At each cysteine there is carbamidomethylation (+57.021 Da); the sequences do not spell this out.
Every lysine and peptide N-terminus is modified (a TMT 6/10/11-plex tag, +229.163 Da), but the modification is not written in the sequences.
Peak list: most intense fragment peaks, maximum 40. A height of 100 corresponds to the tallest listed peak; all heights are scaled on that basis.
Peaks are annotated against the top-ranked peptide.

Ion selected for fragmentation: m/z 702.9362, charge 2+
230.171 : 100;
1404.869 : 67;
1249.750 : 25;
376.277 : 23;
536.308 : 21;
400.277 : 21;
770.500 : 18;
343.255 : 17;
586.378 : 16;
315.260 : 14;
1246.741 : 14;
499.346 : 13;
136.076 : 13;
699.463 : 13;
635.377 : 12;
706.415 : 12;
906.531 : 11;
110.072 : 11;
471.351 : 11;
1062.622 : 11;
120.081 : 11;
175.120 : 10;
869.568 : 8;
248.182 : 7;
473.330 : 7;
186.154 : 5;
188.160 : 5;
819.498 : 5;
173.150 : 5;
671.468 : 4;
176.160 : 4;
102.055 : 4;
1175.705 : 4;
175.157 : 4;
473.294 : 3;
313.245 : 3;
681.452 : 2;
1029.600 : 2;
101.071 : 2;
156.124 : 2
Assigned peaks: [(376.277, "y1 +K"), (536.308, "y2 +C"), (635.377, "y3 +V"), (706.415, "y4 +A"), (819.498, "y5 +L"), (906.531, "y6 +S"), (1062.622, "y8 +GV"), (343.255, "b1 +L"), (400.277, "b2 +G"), (499.346, "b3 +V"), (586.378, "b4 +S"), (699.463, "b5 +L"), (770.500, "b6 +A"), (869.568, "b7 +V"), (1029.600, "b8 +C"), (681.452, "b5-H2O"), (315.260, "a1"), (471.351, "a3"), (671.468, "a5"), (1404.869, "parent"), (230.171, "tag ion")]
Sequence: LGVSLAVCK
ID confidence: 0.99
Also possible: none found
Mods: only the fixed ones | Chemical formula: C57[13C]8H115N13[15N]2O16S | Calculated monoisotopic mass: 1403.8576 Da | Share of listed intensity explained: 75% | Bond coverage: 8 of 8 | Peptide ends: one end was not made by the enzyme | Order not shown by the fragments: none

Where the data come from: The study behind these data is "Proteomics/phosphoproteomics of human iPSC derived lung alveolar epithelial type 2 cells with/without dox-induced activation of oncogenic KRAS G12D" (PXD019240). In terms of species, the sample is from Homo sapiens. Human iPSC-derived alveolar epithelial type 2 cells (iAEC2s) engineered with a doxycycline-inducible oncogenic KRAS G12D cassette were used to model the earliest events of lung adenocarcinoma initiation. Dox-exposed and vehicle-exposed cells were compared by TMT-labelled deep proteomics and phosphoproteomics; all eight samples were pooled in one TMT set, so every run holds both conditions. Conditions of this sample: strain: iPSC line with NKX2-1 GFP and SFTPC tdTomato reporters; material: iPSC-derived alveolar epithelial type 2 cells; genotype: doxycycline-inducible KRAS G12D in AAVS1; extract: whole proteome; tmt mix: doxycycline vs vehicle. Proteolysis: trypsin. MS/MS acquired on Q Exactive HF-X. Peaks come from MaxQuant's processed lists, in which most multiply charged fragments are given as 1+.